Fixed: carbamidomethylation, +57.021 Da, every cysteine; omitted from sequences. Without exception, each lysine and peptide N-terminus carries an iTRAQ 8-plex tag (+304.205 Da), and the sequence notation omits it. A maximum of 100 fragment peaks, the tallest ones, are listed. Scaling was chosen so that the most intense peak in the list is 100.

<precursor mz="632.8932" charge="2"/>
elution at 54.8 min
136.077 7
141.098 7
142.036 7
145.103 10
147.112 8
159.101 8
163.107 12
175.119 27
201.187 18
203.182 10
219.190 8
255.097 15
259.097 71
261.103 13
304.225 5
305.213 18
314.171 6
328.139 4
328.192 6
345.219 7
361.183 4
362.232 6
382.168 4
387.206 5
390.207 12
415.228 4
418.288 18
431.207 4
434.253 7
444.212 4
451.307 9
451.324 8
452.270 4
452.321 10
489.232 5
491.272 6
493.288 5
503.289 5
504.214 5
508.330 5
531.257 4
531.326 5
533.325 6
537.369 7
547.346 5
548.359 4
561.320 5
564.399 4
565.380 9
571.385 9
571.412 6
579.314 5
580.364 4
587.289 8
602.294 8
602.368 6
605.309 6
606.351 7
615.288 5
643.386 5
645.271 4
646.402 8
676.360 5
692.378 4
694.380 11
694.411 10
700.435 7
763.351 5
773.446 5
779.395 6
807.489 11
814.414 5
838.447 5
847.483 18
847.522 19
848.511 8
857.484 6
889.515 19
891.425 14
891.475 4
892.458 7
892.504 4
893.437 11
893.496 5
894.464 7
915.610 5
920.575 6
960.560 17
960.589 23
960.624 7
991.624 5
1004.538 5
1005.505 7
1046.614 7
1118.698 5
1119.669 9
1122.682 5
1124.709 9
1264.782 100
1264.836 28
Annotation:
175.12  y1
345.22  y3
571.39  y5
700.44  y6
694.41  b3
807.49  b4
920.58  b5
991.62  b6
328.19  y3-17
547.35  b2-18
537.37  a2
305.21  whole tag
First choice: IFEILAVR, probability 90%
Formula: C53[13C]7H101N14[15N]O14
Share of listed intensity explained: 12%
Precursor neutral mass: 1263.772 Da

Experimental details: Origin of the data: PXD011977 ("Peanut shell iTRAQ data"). Sample from Arachis hypogaea. Sample conditions: run type: fraction series; material: shell; extract: high-pH reversed-phase peptide fraction; itraq channels: mixed treatment conditions. Enzyme: trypsin. Tandem mass spectra were obtained on TripleTOF 5600.